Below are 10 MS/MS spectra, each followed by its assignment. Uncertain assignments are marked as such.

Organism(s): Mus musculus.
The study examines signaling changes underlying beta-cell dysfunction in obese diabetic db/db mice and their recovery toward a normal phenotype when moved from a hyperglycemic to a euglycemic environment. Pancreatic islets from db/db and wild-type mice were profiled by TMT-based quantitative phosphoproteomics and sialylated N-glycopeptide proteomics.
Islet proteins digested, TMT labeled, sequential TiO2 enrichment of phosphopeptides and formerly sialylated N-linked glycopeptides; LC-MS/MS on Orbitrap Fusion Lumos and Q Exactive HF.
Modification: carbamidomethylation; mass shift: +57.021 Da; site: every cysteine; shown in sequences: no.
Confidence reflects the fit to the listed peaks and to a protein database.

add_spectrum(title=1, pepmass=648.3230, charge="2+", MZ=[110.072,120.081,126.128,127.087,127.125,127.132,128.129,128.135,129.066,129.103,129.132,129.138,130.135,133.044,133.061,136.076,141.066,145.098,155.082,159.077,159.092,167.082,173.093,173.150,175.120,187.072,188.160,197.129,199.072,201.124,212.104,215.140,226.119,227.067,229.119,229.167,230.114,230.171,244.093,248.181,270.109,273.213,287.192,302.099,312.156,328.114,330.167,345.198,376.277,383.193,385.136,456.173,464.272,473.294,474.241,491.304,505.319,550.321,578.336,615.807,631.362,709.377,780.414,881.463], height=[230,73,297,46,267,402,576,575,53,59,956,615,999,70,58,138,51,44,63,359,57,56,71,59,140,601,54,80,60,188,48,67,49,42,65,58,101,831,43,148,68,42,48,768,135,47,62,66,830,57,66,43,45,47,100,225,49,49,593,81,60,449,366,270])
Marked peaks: no assignments
Putative IDs: unidentified

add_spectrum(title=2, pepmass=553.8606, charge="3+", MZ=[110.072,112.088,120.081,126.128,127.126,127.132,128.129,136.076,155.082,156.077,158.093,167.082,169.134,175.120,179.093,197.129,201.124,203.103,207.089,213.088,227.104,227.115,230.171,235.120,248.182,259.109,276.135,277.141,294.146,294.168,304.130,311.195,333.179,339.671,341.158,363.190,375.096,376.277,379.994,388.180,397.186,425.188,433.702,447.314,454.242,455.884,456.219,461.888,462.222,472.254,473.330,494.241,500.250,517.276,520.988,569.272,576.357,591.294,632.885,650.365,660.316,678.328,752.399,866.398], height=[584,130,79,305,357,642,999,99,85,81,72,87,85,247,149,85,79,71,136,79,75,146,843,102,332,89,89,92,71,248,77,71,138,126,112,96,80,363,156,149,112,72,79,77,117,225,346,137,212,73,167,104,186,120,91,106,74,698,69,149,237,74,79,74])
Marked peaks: no assignments
Putative IDs: no confident match

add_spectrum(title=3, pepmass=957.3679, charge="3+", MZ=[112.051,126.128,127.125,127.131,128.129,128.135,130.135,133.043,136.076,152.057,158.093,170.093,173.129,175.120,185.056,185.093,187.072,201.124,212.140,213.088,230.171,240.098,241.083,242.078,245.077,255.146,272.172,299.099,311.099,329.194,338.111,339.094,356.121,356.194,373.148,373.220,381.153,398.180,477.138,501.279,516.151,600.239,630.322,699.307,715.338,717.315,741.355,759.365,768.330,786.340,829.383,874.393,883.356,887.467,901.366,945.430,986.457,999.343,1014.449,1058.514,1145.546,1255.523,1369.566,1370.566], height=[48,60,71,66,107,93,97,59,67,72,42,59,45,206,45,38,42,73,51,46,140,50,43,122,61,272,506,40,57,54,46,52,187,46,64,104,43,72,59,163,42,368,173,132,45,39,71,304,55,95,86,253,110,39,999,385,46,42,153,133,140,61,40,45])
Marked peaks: C(cam) immonium (133.043), y1-NH3 (158.093), int. SL-CO (173.129), y1 (175.120), b2-H3PO4 (185.056), int. AD (187.072), int. SL (201.124), b3-H3PO4 (242.078), int. DE (245.077), y2-NH3 (255.146), y2 (272.172), int. IGS(ph) (338.111), y3-NH3 (356.194), y3 (373.220), b4-H3PO4 (398.180), int. DNCS (477.138), y4 (501.279), b6-H3PO4 (600.239), y5 (630.322), b7-H3PO4 (699.307), y6-H2O (741.355), y6 (759.365), b8-H3PO4 (786.340), y7 (874.393), b9-H3PO4 (901.366), y8 (945.430), b9 (999.343), b10-H3PO4 (1014.449), y9 (1058.514), y10 (1145.546)
Putative IDs:
1. DS(ph)GRSDVSDIGS(ph)DNCSLADEEQTPR	75%
2. DSGRS(ph)DVSDIGS(ph)DNCSLADEEQTPR	20%

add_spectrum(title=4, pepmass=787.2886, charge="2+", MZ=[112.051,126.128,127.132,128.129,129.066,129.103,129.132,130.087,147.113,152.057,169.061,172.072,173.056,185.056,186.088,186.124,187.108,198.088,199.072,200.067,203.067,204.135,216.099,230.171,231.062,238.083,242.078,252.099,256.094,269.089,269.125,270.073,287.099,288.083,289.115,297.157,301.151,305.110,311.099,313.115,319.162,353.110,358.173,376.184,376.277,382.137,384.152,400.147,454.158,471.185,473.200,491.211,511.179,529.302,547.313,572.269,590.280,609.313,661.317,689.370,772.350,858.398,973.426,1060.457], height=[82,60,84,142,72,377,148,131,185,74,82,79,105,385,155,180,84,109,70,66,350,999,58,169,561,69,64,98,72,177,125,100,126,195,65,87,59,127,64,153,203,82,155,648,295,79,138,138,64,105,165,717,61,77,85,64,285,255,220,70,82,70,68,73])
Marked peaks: y1-H2O (129.103), y1-NH3 (130.087), y1 (147.113), int. DG (173.056), int. GQ (186.088), y2-H2O (186.124), y2-NH3 (187.108), int. QS-H2O (198.088), a2 (203.067), y2 (204.135), int. QS (216.099), b2 (231.062), b3-H2O (270.073), b3 (288.083), y3-H2O (301.151), y3 (319.162), y4-H2O (358.173), y4 (376.184), y5-H2O (473.200), y5 (491.211), y6-H2O (572.269), y6 (590.280), y7 (661.317), y8-NH3 (772.350), y9-H3PO4 (858.398), y10-H3PO4 (973.426), y11-H3PO4 (1060.457)
Putative IDs:
1. DDGQSDS(ph)QAVDGDGK	75%
2. DDGQS(ph)DSQAVDGDGK	20%

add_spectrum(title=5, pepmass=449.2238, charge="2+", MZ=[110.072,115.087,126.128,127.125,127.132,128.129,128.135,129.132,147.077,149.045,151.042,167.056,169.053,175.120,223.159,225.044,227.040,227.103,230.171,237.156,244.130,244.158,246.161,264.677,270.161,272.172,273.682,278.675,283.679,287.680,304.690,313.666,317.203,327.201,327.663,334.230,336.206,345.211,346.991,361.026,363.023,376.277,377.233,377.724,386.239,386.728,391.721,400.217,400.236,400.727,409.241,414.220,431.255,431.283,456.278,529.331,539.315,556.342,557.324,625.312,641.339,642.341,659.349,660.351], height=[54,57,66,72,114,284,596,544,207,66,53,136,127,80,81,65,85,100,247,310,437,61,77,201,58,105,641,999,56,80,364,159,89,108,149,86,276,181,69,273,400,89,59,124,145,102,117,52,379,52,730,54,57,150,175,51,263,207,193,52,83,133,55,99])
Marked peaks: y2 (244.158), y5-H3PO4²⁺ (278.675), y5²⁺ (327.663), y4-H3PO4 (400.217), b3 (400.236), y5-H3PO4 (556.342)
Putative IDs:
1. RSRS(ph)SPK	45%
2. RS(ph)RSSPK	25%
3. RSRSS(ph)PK	15%

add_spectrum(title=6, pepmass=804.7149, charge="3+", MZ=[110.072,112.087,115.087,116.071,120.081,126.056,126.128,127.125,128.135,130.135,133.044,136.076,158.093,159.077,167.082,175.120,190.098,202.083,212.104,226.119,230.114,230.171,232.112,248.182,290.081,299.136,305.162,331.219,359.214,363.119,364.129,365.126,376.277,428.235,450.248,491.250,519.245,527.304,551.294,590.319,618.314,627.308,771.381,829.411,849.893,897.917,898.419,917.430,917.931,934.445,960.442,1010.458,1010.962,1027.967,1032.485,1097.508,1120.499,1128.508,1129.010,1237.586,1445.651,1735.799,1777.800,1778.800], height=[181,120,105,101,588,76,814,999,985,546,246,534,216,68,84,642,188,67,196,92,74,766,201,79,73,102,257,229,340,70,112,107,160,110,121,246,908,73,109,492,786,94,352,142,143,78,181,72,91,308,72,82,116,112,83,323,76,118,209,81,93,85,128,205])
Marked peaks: no assignments
Putative IDs: not identified

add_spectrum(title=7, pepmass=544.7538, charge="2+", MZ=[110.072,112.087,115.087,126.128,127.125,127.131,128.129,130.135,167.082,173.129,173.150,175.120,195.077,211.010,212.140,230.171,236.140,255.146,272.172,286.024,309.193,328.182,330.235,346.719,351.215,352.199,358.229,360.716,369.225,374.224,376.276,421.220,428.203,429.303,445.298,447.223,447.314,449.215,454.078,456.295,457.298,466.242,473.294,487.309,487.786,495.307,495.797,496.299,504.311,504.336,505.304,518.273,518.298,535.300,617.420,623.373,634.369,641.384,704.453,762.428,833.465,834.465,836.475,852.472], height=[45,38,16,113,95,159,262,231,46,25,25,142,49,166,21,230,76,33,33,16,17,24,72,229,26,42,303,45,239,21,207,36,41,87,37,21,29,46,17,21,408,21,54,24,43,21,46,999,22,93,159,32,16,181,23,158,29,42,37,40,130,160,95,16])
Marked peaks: no assignments
Putative IDs: no reliable match

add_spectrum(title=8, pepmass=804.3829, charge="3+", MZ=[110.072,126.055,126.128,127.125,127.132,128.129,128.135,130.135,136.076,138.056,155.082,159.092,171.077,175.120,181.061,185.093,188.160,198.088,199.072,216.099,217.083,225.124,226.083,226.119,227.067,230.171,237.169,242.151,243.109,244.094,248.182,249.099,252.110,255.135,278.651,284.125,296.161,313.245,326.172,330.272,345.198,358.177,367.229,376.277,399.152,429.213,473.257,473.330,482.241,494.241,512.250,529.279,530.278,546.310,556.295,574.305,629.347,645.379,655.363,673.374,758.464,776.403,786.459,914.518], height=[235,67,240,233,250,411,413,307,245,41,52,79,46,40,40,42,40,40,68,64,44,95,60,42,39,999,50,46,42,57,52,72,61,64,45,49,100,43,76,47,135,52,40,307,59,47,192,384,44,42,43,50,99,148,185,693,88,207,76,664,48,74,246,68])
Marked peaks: no assignments
Putative IDs: unknown

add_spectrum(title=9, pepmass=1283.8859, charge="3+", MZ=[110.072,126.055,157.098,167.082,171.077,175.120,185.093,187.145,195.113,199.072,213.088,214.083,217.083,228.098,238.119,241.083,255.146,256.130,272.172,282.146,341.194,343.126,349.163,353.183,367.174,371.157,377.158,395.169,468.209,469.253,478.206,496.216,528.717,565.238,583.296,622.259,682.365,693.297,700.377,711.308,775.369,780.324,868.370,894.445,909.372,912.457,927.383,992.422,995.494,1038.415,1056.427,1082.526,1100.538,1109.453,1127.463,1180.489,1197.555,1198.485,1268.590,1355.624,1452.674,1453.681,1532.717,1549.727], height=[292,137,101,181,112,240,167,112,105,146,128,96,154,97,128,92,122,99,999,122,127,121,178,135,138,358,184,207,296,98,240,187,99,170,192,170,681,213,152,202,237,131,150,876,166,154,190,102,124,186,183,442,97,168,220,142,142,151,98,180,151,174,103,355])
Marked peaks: H immonium (110.072), int. PS-CO (157.098), int. PS-H2O (167.082), y1 (175.120), int. PS (185.093), int. PP (195.113), int. SE-H2O (199.072), int. PD (213.088), int. SE (217.083), int. PSA-H2O (238.119), y2-NH3 (255.146), int. PSA (256.130), y2 (272.172), int. PPS (282.146), y3-H3PO4 (341.194), int. PPSA (353.183), a4 (367.174), int. PSAD (371.157), b4-H2O (377.158), b4 (395.169), int. PPSAD (468.209), y4-H3PO4 (469.253), b5-H2O (478.206), b5 (496.216), b11²⁺ (528.717), b6-H2O (565.238), y5-H3PO4 (583.296), b7-H2O (622.259), y6-H3PO4 (682.365), b8-H2O (693.297), b8 (711.308), y15-H3PO4²⁺ (775.369), y8-H3PO4 (894.445), b10-H2O (909.372), b10 (927.383), y8 (992.422), y9-H3PO4 (995.494), b11-H2O (1038.415), b11 (1056.427), y10-H3PO4 (1082.526), b12-H2O (1109.453), b12 (1127.463), y11-H3PO4 (1197.555), y12-H3PO4 (1268.590), y13-H3PO4 (1355.624), y14-H3PO4 (1452.674), y14-H3PO4 iso1 (1453.681), y15-H3PO4 (1549.727)
Putative IDs:
1. EGAHTSGASEEAAAGSSESGSTLQPPSADSTPDVNQS(ph)PR	99%

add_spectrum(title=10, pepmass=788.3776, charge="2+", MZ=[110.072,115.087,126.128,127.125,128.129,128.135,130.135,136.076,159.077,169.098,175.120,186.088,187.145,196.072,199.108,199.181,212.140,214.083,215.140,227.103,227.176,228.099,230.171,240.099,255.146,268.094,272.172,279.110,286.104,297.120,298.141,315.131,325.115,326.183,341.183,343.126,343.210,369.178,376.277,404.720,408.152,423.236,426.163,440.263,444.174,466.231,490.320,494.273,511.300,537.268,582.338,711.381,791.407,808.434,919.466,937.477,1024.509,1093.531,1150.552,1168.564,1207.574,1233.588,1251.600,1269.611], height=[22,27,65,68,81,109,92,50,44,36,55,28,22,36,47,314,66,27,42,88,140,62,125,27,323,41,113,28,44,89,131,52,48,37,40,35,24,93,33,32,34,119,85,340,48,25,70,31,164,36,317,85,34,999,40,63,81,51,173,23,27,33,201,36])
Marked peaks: int. TG (159.077), int. AP (169.098), y1 (175.120), int. LT-CO (187.145), int. EP-CO (199.108), a2 (199.181), int. LT (215.140), int. EP (227.103), b2 (227.176), y2-NH3 (255.146), y2 (272.172), int. PEA (298.141), y3-NH3 (326.183), y3 (343.210), int. PEAA (369.178), y8²⁺ (404.720), y4-NH3 (423.236), y4 (440.263), int. PEAAP (466.231), y5-NH3 (494.273), y5 (511.300), int. PEAAPA (537.268), y6 (582.338), y7 (711.381), y8-NH3 (791.407), y8 (808.434), y9-H2O (919.466), y9 (937.477), y10 (1024.509), y11-H3PO4 (1093.531), y12-H3PO4 (1150.552), y13-H3PO4 (1251.600)
Putative IDs:
1. ILTGS(ph)SEPEAAPAPR	90%
2. ILT(ph)GSSEPEAAPAPR	5%